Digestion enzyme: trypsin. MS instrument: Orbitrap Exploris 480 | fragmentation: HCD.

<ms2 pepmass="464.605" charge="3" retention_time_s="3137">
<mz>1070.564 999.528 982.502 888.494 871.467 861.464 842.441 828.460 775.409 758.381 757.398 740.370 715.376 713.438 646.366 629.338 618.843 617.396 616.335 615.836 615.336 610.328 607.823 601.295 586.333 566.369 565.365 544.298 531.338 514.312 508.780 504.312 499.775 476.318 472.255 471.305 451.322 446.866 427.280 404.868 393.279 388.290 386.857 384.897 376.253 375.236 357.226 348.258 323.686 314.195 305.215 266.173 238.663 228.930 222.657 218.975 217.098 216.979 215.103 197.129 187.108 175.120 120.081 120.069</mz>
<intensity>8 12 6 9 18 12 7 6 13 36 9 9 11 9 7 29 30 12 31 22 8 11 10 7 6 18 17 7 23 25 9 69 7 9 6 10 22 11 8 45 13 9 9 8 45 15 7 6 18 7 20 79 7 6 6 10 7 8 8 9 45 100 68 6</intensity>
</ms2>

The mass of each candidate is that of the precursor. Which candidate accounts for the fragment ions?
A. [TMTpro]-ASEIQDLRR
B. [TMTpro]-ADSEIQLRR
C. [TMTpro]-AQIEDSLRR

[TMTpro]-AQIEDSLRR, listed as C.

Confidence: almost certain
Fragment matches: 175.120: y1; 266.173: y4++; 504.312: b2; 376.253: b1; 758.381: y6-NH3; 629.338: y5-NH3; 514.312: y4-NH3; 531.338: y4; 305.215: intact tag; 871.467: y7-NH3; 323.686: y5++; 775.409: y6; 999.528: y8-NH3; 617.396: b3; 861.464: b5; 508.780: y8++; 476.318: a2; 757.398: y6-H2O; 888.494: y7; 427.280: y3-NH3; 646.366: y5; 314.195: y2-NH3; 357.226: int SLR; 499.775: y8-H2O++; 222.657: y3++; 348.258: a1; 472.255: int DSLR